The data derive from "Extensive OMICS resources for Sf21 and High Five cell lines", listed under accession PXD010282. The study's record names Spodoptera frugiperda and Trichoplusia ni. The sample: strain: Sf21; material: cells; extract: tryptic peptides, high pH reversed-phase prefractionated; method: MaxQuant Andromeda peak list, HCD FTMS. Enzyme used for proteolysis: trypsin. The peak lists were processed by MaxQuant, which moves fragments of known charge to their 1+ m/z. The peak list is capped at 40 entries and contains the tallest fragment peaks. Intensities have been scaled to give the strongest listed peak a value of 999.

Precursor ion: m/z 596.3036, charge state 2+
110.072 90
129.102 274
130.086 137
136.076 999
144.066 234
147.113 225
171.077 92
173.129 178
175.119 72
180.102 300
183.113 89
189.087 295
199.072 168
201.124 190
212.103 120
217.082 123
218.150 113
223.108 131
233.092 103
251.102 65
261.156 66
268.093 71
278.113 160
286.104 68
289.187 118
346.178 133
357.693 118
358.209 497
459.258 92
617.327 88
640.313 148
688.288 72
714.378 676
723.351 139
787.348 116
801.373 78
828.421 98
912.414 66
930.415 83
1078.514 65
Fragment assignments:
m/z 129.102: y1-H2O
m/z 130.086: y1-NH3
m/z 136.076: immonium Y
m/z 147.113: y1
m/z 173.129: a2
m/z 183.113: b2-H2O
m/z 201.124: b2
m/z 212.103: int. NP
m/z 223.108: int. SY-CO
m/z 233.092: int. SY-H2O
m/z 251.102: int. SY
m/z 261.156: y2
m/z 278.113: int. YN
m/z 346.178: b3-H2O
m/z 357.693: y7++
m/z 358.209: y3
m/z 459.258: y4
m/z 617.327: y6
m/z 714.378: y7
m/z 828.421: y8
m/z 1078.514: y10
Ranking: {"LSYNPGTTPNK": "confident"}
Modifications: none; Molecular formula: C52H82N14O18; Calculated mass: 1190.5932 Da; Share of listed intensity explained: 65%; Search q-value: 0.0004